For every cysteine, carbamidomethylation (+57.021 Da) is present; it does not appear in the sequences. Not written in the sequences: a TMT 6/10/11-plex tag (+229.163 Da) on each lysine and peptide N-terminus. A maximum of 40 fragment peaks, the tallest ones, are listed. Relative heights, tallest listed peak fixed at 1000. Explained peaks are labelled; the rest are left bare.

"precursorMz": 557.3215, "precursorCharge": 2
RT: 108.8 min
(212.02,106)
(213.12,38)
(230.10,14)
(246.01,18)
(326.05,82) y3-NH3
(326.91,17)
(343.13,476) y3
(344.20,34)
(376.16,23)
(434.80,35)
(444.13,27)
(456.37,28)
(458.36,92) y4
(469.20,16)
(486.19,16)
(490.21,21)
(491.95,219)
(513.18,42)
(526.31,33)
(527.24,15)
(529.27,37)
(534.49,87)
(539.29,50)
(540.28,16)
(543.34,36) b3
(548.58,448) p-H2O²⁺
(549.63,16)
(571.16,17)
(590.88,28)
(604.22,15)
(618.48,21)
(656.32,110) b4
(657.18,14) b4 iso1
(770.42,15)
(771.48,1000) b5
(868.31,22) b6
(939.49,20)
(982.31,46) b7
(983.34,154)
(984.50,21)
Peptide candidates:
1. ALELDPNL [very high, 99%]
Formula: C47[13C]4H85N10[15N]O16
Calculated mass: 1112.6280 Da
Precursor error: +0.4 ppm
Explained intensity: 66%
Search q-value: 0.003
Neutral mass: 1112.628 Da
Peptide ends: one end was not made by the enzyme
Residues whose order the peaks leave open: A1-E3

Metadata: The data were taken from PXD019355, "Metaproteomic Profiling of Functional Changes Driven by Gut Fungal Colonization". The sample was obtained from Mus musculus. Conditions of this sample: material: jejunal tissue. Digestion was done with trypsin. Data were collected with CID fragmentation on Orbitrap Fusion Lumos. The fragment scans are low resolution (about ±0.5 m/z).